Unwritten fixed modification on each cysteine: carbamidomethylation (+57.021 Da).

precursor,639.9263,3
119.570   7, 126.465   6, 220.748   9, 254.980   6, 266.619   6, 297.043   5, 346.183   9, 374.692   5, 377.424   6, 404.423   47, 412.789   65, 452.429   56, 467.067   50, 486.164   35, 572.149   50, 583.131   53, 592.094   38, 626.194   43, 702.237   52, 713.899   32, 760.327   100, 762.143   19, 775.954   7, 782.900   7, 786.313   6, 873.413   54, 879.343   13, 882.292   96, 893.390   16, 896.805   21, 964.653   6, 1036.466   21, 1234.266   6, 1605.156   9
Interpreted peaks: {"760.327": "y5", "873.413": "y6 +I", "1036.466": "y7 +Y", "882.292": "b6", "486.164": "internal-IY(ph)E"}
Match: NHVCQY(ph)YIY(ph)ELQK, fairly confident, 90%
Modified residues: phosphorylation on Y6 and phosphorylation on Y9
Chemical formula: C80H118N20O29P2S
Matched intensity: 32%
Bond coverage: 3 of 12
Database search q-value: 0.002
From protein: Structural maintenance of chromosomes protein 4 (SMC4, Q9NTJ3)
Species: Homo sapiens
Measured neutral mass: 1916.757 Da
Order not fixed by the main ion series: N1-Y6, Y9-K13

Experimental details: The sample originates from Homo sapiens. Experimental condition: strain: HEK293T; material: cell lysate; extract: TiO2 phosphopeptide enrichment. Protein digestion was performed with trypsin.